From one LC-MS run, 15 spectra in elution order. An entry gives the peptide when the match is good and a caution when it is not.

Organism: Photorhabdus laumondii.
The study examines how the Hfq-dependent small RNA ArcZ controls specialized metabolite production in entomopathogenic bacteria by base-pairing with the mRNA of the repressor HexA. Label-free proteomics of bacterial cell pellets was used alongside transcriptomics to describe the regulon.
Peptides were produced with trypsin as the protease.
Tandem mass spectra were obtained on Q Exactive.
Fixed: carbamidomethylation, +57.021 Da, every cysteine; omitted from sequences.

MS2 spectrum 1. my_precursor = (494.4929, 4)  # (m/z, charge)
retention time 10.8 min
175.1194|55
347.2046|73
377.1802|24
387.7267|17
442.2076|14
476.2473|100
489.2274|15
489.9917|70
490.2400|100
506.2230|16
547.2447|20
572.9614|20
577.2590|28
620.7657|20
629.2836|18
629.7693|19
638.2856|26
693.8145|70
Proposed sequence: unidentified
Neutral mass: 1973.942 Da

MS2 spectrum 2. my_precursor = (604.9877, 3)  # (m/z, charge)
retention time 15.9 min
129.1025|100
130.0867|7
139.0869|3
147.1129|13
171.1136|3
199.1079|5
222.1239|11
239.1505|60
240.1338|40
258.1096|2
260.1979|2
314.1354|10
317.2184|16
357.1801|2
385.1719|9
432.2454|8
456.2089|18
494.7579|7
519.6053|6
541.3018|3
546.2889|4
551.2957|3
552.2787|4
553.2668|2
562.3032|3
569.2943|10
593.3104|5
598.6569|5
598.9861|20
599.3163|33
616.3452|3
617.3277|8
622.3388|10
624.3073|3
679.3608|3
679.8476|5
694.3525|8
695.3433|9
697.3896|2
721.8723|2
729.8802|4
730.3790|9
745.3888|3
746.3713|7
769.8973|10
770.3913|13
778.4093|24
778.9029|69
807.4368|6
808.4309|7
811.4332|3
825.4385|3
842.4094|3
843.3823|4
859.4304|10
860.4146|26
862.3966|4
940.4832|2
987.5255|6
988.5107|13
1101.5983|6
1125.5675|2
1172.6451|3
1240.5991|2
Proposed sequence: unknown
Neutral mass: 1811.941 Da
Several fragments fit a peptide of similar m/z: QKPTDAAIKNEANNGLK (3+, m/z 604.66): y1 147.1129, y2 260.1979, y3 317.2184, y6 616.3452, y7 745.3888, b8 825.4385, y8 859.4304, y9 987.5255

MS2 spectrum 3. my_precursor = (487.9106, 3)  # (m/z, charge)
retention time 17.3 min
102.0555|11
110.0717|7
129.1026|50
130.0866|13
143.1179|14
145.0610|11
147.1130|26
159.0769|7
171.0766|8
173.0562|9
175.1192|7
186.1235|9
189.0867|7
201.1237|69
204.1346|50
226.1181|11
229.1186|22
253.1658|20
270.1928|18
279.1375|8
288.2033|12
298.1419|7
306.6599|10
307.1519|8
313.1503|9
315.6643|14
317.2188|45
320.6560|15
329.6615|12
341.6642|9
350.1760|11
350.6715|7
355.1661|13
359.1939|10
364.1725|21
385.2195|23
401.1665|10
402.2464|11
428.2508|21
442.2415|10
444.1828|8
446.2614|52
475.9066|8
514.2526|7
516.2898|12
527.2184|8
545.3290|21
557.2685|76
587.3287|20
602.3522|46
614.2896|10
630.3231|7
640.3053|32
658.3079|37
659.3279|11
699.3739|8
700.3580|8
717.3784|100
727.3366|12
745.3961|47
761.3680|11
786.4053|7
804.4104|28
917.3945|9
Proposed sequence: TSVSTLSSSYSQSK (0.70); alternatively TVNFHINNVM(ox)EK (0.05)
Neutral mass: 1460.710 Da
Fragment ions, taking the likeliest candidate:
y1-H2O 129.1026
y1-NH3 130.0866
y1 147.1130
b2-H2O 171.0766
b2 189.0867
y5-NH3^2+ 298.1419
y5^2+ 306.6599
y6-NH3^2+ 341.6642
y6^2+ 350.1760
y6^2+ iso1 350.6715
b8-H2O 745.3961

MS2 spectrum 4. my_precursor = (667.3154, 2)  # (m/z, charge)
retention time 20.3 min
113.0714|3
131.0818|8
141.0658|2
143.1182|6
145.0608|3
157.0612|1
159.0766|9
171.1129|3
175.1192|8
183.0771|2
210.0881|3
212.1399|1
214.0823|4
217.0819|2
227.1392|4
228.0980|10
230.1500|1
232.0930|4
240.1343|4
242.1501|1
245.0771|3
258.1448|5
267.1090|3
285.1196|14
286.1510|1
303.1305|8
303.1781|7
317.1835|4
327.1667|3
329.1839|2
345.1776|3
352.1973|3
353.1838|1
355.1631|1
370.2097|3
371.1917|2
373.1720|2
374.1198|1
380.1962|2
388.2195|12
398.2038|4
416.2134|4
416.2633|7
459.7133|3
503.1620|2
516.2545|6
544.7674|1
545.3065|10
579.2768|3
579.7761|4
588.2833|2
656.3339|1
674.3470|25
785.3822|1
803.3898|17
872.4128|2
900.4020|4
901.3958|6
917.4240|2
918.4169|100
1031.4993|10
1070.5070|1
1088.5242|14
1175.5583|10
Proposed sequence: none found
Neutral mass: 1332.616 Da

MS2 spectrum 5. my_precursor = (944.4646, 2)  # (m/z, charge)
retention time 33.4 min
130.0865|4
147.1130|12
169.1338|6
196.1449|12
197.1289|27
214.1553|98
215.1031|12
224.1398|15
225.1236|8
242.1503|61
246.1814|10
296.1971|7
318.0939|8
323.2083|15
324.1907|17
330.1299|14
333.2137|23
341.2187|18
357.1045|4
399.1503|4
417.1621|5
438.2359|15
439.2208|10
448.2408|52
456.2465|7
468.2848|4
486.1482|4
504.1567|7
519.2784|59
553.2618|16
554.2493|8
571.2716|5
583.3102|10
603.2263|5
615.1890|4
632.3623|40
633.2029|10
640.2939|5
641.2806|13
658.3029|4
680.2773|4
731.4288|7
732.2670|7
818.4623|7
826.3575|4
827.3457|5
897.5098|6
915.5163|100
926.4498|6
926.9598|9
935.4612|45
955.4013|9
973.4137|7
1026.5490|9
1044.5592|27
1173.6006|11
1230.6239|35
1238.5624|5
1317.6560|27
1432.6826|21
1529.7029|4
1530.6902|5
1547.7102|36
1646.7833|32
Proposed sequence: unassigned
Neutral mass: 1886.915 Da

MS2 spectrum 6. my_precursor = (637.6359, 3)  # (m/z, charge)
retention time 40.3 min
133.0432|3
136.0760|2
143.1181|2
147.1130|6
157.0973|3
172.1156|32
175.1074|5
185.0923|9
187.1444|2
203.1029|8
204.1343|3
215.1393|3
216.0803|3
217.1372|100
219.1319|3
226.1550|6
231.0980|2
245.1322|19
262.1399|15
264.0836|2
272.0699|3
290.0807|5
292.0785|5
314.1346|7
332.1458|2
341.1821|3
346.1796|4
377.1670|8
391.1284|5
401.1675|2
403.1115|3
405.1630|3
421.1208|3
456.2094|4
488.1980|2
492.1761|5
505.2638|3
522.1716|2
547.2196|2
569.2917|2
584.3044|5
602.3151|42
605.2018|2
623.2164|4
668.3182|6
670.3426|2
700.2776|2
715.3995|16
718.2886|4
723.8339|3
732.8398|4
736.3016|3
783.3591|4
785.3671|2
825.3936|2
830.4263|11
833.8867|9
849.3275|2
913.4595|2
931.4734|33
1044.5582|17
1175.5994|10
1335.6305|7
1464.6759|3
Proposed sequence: no peptide assigned
Neutral mass: 1909.886 Da

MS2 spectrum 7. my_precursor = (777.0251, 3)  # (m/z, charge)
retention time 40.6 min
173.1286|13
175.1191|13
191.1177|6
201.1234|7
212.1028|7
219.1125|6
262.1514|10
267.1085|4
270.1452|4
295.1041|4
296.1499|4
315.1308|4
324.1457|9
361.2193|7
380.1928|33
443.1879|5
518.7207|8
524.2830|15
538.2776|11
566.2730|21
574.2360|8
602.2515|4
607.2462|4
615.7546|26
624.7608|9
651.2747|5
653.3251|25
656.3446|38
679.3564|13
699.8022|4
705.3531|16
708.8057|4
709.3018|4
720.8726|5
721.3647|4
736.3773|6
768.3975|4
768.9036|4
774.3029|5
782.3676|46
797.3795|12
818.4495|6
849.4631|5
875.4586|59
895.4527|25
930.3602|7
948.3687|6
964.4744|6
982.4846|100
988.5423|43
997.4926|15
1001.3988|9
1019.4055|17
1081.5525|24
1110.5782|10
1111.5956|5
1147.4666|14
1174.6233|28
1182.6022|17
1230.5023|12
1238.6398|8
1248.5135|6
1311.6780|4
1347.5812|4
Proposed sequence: no confident match
Neutral mass: 2328.053 Da
Several fragments fit a peptide of similar m/z: IEHWIGLGATVSDR (2+, m/z 777.41): y1 175.1191, b3 380.1928, b4 566.2730, b5 679.3564, y7 705.3531, b6 736.3773, b7 849.4631, y9 875.4586, y10 988.5423, y11 1174.6233, y12 1311.6780

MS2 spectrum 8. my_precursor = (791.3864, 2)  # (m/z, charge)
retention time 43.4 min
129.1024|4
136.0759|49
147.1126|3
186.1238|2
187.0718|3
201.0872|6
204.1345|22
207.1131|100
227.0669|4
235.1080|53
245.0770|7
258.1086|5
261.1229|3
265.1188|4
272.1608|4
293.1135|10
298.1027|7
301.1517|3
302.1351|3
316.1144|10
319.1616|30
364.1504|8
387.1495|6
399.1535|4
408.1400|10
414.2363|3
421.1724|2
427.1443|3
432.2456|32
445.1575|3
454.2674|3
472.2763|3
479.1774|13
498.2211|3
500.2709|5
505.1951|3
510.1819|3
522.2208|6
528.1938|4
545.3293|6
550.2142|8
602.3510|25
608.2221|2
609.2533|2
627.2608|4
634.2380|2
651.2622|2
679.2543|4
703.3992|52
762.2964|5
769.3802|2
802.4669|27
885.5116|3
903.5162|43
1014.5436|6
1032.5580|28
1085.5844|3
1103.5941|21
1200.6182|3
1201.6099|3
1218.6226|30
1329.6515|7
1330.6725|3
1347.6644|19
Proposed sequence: unassigned
Neutral mass: 1580.758 Da

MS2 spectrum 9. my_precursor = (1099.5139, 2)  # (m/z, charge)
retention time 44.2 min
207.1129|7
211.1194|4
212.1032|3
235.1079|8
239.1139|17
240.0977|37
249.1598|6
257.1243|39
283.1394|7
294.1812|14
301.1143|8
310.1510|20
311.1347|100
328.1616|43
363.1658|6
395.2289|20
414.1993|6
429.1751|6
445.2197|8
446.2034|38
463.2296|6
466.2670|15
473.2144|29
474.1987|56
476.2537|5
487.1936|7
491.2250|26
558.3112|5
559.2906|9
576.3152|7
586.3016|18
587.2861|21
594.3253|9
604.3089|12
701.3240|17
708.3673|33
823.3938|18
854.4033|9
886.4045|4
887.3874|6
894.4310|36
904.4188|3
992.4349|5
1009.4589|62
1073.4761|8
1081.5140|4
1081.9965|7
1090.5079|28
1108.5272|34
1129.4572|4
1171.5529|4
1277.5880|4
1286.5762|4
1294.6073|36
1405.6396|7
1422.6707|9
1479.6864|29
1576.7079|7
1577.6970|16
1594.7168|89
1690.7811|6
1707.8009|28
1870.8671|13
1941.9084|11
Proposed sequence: none found
Neutral mass: 2197.013 Da

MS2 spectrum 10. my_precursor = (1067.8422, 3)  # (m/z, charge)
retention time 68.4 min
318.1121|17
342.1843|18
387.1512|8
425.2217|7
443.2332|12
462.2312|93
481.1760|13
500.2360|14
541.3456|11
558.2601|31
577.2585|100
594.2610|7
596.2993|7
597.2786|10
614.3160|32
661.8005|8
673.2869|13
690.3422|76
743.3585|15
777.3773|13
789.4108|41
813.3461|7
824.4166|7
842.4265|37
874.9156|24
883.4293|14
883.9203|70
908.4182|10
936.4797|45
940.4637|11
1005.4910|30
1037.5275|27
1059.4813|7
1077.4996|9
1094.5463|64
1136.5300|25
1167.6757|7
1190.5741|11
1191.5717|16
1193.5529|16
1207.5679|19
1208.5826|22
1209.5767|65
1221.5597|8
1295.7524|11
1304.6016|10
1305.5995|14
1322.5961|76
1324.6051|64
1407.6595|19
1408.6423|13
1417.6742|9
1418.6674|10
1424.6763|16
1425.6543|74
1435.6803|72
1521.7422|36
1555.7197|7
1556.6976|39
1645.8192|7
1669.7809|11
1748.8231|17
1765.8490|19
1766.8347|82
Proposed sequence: unassigned
Neutral mass: 3200.505 Da

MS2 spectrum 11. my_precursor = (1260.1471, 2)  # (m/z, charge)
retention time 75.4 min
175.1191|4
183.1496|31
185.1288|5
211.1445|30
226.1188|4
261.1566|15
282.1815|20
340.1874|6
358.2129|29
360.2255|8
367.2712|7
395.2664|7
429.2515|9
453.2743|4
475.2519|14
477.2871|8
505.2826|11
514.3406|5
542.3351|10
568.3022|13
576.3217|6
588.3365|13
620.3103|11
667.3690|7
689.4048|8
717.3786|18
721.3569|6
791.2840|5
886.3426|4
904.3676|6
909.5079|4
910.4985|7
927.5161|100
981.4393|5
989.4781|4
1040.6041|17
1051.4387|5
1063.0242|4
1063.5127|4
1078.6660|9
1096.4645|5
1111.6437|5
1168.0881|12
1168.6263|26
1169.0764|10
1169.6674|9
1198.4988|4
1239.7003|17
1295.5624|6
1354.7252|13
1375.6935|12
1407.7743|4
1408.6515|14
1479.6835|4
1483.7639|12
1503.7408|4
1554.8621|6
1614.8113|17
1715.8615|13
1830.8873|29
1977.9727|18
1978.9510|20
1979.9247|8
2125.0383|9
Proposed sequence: not identified
Neutral mass: 2518.280 Da

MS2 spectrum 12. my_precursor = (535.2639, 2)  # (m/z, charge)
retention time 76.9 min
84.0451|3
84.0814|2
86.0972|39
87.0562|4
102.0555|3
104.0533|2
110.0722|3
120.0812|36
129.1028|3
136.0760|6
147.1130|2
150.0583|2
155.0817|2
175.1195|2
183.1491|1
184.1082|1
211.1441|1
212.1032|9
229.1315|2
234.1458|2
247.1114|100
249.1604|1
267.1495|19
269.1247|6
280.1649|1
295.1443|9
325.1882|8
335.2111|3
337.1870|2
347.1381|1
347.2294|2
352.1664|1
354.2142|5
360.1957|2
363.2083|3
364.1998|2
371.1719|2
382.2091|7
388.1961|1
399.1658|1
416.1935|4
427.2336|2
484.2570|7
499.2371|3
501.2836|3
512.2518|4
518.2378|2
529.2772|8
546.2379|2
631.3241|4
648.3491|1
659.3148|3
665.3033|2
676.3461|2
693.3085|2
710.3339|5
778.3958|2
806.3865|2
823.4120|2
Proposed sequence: no reliable match
Neutral mass: 1068.513 Da

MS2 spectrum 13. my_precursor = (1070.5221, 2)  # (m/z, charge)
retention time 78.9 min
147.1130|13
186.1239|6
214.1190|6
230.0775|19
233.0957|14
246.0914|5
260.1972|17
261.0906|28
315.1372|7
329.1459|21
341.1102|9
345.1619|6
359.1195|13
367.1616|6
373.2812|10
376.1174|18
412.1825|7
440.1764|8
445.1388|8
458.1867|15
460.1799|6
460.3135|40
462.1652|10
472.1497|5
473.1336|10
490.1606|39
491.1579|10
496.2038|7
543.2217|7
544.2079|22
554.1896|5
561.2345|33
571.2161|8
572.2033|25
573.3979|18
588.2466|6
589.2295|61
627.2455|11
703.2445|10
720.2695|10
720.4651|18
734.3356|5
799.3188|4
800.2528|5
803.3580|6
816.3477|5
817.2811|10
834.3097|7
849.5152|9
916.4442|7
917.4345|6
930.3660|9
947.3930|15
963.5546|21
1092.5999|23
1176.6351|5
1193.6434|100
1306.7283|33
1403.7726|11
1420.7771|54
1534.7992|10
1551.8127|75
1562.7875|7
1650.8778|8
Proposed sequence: not identified
Neutral mass: 2139.030 Da

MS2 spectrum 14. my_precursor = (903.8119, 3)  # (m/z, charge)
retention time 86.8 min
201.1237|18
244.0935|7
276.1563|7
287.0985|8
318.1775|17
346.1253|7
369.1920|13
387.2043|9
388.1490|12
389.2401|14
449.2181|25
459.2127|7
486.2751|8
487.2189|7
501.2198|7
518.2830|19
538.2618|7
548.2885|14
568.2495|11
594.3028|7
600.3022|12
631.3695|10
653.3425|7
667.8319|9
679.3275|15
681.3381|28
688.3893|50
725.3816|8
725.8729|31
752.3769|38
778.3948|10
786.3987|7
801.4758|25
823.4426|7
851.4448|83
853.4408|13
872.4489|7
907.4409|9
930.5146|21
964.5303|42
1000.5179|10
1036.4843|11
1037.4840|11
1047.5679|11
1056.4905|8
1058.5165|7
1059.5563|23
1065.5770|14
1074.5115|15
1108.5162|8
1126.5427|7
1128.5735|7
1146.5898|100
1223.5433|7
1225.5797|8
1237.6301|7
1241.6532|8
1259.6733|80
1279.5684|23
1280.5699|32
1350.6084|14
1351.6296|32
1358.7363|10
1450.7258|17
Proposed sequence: no reliable match
Neutral mass: 2708.414 Da

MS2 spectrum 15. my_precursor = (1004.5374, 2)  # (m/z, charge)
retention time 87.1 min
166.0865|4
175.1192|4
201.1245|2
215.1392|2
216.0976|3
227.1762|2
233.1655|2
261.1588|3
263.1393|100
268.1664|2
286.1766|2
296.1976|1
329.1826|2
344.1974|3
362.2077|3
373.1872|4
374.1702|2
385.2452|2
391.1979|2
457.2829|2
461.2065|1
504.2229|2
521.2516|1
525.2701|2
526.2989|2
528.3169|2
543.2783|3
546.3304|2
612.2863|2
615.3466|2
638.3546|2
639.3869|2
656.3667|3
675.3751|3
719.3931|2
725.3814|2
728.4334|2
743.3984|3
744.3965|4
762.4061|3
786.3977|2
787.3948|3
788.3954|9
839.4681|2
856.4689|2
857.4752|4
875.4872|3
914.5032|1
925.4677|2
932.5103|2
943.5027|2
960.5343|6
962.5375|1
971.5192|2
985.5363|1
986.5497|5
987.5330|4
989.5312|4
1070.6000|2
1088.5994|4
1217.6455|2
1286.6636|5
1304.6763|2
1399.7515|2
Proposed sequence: unknown
Neutral mass: 2007.060 Da